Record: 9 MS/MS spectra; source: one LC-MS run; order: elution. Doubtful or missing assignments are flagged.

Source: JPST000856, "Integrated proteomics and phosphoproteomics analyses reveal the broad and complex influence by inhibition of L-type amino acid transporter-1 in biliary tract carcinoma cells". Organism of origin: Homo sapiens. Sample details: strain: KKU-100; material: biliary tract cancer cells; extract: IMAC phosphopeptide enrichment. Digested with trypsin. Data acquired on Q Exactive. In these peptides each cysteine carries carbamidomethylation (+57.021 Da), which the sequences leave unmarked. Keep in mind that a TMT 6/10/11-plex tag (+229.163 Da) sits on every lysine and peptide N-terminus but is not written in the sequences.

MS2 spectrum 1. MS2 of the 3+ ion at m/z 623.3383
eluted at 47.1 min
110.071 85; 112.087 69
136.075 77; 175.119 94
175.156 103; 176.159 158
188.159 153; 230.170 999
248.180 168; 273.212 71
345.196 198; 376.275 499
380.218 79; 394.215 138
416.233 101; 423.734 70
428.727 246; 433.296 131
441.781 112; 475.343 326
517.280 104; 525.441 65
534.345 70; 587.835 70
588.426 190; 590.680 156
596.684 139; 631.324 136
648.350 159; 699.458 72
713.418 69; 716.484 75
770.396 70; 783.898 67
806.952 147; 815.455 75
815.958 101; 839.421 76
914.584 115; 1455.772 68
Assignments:
- 112.087: imm R-NH3
- 230.170: cleaved tag
- 345.196: b_1
- 376.275: y_1
- 394.215: b_5++
- 416.233: b_2
- 428.727: b_6-H3PO4++
- 475.343: y_2
- 517.280: b_3
- 588.426: y_3
- 590.680: parent-H3PO4+++
- 631.324: b_4
- 648.350: b_10-H3PO4++
- 699.458: y_4-NH3
- 713.418: y_11-H3PO4++
- 716.484: y_4
- 770.396: b_5-NH3
- 914.584: y_6
Best match: DATNRS(ph)PTQIVK (near certain)
Modifications: phosphorylation on S6 | Bonds covered: 10 of 11 | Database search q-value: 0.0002 | Residues the ladder does not order: P7-T8

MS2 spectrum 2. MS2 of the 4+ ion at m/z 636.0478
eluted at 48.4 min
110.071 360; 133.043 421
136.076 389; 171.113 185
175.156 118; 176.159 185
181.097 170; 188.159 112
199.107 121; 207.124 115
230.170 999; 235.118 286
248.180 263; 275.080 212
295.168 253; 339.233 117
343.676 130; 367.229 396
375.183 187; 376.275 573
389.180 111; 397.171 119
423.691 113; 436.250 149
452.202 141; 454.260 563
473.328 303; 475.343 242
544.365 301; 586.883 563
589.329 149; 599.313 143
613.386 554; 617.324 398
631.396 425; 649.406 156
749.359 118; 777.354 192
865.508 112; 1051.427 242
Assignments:
- 110.071: imm H
- 133.043: imm C(cam)
- 136.076: imm Y
- 171.113: int(GL)
- 181.097: int(PT-H2O)
- 199.107: int(PT)
- 207.124: int(PH-CO)
- 230.170: cleaved tag
- 235.118: int(PH)
- 275.080: int(CGG)
- 339.233: a_1
- 367.229: b_1
- 376.275: y_1
- 389.180: b_4++
- 436.250: b_2-H2O
- 454.260: b_2
- 475.343: y_2
- 544.365: y_3-H3PO4
- 589.329: a_3
- 599.313: b_3-H2O
- 617.324: b_3
- 631.396: y_4-H3PO4
- 749.359: a_4
- 777.354: b_4
- 865.508: y_6-H3PO4
- 1051.427: b_7
Best match: HSYCCGGLPTESPHSS(ph)VK (very likely) or HSYCCGGLPTES(ph)PHSSVK (long shot)
The site of the modification is ambiguous.
Modifications: phosphorylation on S16 | Bonds covered: 7 of 17 | Residues the ladder does not order: C5-G7, L8-S16

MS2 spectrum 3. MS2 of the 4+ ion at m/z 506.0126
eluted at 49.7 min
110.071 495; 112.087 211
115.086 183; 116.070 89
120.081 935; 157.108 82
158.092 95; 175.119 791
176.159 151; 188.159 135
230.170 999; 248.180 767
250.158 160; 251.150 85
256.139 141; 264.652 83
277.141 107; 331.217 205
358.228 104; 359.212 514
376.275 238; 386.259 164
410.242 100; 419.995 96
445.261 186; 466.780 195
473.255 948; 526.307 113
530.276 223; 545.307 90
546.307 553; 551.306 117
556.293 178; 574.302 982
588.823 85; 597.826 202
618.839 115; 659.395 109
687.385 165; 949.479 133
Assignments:
- 110.071: imm H
- 112.087: imm R-NH3
- 120.081: imm F
- 157.108: y_1-H2O
- 158.092: y_1-NH3
- 175.119: y_1
- 230.170: cleaved tag
- 250.158: y_4++
- 251.150: int(IH)
- 331.217: y_2
- 359.212: b_1
- 445.261: a_2
- 473.255: b_2
- 545.307: y_9-H3PO4++
- 546.307: a_3
- 556.293: b_3-H2O
- 574.302: b_3
- 618.839: y_10-H3PO4++
- 659.395: a_4
- 687.385: b_4
- 949.479: b_6
Best match: ENTLFDIHRS(ph)PARR (near certain)
Modifications: phosphorylation on S10 | Bonds covered: 8 of 13 | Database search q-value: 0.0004 | Residues the ladder does not order: F5-D6, I7-S10, P11-A12

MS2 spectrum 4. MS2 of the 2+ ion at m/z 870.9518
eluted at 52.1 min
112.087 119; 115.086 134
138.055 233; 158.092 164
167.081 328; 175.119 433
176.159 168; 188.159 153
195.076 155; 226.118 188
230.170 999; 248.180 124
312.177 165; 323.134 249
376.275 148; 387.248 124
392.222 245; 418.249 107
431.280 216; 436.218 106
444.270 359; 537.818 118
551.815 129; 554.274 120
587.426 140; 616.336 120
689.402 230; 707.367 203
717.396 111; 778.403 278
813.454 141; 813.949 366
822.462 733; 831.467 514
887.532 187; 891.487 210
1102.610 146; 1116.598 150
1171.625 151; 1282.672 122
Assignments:
- 112.087: imm R-NH3
- 158.092: y_1-NH3
- 175.119: y_1
- 230.170: cleaved tag
Best match: SRS(ph)LGGAVGSVASGAR (long shot) or SRSLGGAVGS(ph)VASGAR (long shot) or SRSLGGAVGSVAS(ph)GAR (long shot) or S(ph)RSLGGAVGSVASGAR (long shot)
The site of the modification is ambiguous.

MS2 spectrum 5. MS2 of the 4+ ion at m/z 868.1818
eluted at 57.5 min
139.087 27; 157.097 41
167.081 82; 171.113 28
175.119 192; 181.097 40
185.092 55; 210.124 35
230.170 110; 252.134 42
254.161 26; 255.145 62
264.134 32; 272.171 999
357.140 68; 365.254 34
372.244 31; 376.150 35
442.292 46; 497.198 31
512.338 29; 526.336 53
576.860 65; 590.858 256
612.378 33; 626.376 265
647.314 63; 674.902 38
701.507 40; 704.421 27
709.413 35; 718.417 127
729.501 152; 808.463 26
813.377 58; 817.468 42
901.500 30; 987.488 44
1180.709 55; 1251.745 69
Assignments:
- 157.097: int(PS-CO)
- 167.081: int(PS-H2O)
- 175.119: y_1
- 185.092: int(PS)
- 230.170: cleaved tag
- 252.134: int(PGP)
- 254.161: y_2-H2O
- 255.145: y_2-NH3
- 272.171: y_2
- 357.140: int(PSGD)
- 365.254: b_3++
- 372.244: b_2
- 376.150: int(PYD)
- 442.292: b_5++
- 512.338: int(KPG)
- 526.336: b_7++
- 590.858: b_8++
- 626.376: b_9++
- 647.314: y_5
- 674.902: b_10++
- 701.507: a_3
- 709.413: b_11-H2O++
- 718.417: b_11++
- 729.501: b_3
- 808.463: b_13-H2O++
- 817.468: b_13++
- 987.488: y_9
- 1180.709: b_8
- 1251.745: b_9
Best match: AAKPGPAEAPSPTASPSGDAS(ph)PPATAPYDPR (long shot) or AAKPGPAEAPSPTAS(ph)PSGDASPPATAPYDPR (long shot) or AAKPGPAEAPS(ph)PTASPSGDASPPATAPYDPR (long shot) or AAKPGPAEAPSPTASPS(ph)GDASPPATAPYDPR (long shot)
The site of the modification is ambiguous.

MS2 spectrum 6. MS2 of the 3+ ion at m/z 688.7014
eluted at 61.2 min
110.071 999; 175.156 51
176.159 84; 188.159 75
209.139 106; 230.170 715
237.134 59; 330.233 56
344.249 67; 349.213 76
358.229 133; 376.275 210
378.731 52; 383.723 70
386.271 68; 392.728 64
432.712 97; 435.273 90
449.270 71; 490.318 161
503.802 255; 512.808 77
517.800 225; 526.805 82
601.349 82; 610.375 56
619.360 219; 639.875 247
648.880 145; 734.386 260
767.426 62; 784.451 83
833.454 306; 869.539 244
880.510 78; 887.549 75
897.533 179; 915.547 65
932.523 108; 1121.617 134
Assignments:
- 110.071: imm H
- 209.139: int(HV-CO)
- 230.170: cleaved tag
- 237.134: int(HV)
- 349.213: b_4-H3PO4++
- 376.275: y_1
- 386.271: b_1
- 392.728: b_5-H3PO4++
- 432.712: b_5-H2O++
- 449.270: b_6-H3PO4++
- 490.318: y_2
- 517.800: b_7-H3PO4++
- 601.349: y_3-H2O
- 619.360: y_3
- 734.386: y_4
- 784.451: b_5-H3PO4
- 833.454: y_5
- 897.533: b_6-H3PO4
- 932.523: y_6
Best match: RLS(ph)ESLHVVDENK (very likely) or RLSES(ph)LHVVDENK (long shot)
The site of the modification is ambiguous.
Modifications: phosphorylation on S3 | Bonds covered: 7 of 12 | Residues the ladder does not order: L2-H7

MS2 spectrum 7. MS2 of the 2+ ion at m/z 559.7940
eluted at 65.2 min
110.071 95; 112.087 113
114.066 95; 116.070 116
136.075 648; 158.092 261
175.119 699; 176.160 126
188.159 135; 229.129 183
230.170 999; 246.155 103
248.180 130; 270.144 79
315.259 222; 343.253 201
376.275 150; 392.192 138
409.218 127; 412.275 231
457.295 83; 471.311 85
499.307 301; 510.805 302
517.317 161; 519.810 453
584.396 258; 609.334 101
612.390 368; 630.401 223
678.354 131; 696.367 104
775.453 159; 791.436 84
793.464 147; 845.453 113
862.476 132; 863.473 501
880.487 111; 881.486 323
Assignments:
- 112.087: imm R-NH3
- 136.075: imm Y
- 158.092: y_1-NH3
- 175.119: y_1
- 229.129: y_2-NH3
- 230.170: cleaved tag
- 246.155: y_2
- 315.259: a_1
- 343.253: b_1
- 392.192: y_3-NH3
- 409.218: y_3
- 412.275: b_2-H3PO4
- 499.307: b_3-H3PO4
- 510.805: parent-H3PO4++
- 609.334: y_5
- 612.390: b_4-H3PO4
- 678.354: y_6-H3PO4
- 775.453: b_5-H3PO4
Best match: IS(ph)SIYAR (near certain)
Modifications: phosphorylation on S2 | Bonds covered: 5 of 6 | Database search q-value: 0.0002 | Residues the ladder does not order: S3-I4

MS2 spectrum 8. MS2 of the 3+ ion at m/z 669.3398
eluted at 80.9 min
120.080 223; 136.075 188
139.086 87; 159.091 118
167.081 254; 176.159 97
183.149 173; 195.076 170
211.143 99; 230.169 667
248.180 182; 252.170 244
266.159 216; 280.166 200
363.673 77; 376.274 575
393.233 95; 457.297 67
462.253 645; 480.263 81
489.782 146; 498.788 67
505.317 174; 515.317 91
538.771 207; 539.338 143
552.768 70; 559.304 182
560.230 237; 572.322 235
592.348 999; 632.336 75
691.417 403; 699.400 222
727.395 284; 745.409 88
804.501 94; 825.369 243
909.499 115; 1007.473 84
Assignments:
- 136.075: imm Y
- 183.149: int(PL-CO)
- 211.143: int(PL)
- 230.169: cleaved tag
- 376.274: y_1
- 393.233: b_1
- 462.253: b_2-H3PO4
- 505.317: y_2
- 559.304: b_3-H3PO4
- 560.230: b_2
- 592.348: y_3
- 691.417: y_4
- 727.395: b_5-H3PO4
- 804.501: y_5
- 825.369: b_5
- 1007.473: b_7-H3PO4
Best match: YS(ph)PPAIS(ph)PLVSEK (near certain)
Modifications: phosphorylation on S2 and phosphorylation on S7 | Bonds covered: 8 of 12 | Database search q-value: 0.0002 | Residues the ladder does not order: P3-A5, I6-P8

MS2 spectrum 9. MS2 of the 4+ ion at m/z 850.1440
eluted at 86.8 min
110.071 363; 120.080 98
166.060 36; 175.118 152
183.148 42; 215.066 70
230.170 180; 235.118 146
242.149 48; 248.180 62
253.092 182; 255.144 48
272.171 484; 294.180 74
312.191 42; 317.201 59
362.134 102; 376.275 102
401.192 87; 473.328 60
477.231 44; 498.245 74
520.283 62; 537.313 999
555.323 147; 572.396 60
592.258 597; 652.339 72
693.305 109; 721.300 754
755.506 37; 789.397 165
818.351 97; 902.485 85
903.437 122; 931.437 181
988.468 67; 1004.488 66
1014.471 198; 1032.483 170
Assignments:
- 110.071: imm H
- 175.118: y_1
- 230.170: cleaved tag
- 235.118: int(PH)
- 242.149: int(LQ)
- 253.092: int(HD)
- 255.144: y_2-NH3
- 272.171: y_2
- 294.180: int(PLT-H2O)
- 312.191: int(PLT)
- 317.201: b_1
- 477.231: b_2
- 537.313: y_5-H3PO4
- 592.258: b_3
- 652.339: y_6-H3PO4
- 693.305: a_4
- 721.300: b_4
- 789.397: y_7-H3PO4
- 818.351: b_5
- 902.485: y_8-H3PO4
- 903.437: a_6
- 931.437: b_6
- 1004.488: a_7
- 1014.471: b_7-H2O
- 1032.483: b_7
Best match: SCDEPLTPPPHS(ph)PTSMLQLIHDPVS(ph)PR (likely) or SCDEPLTPPPHSPTS(ph)MLQLIHDPVS(ph)PR (long shot) or SCDEPLTPPPHSPT(ph)SMLQLIHDPVS(ph)PR (long shot)
The site of the modification is ambiguous.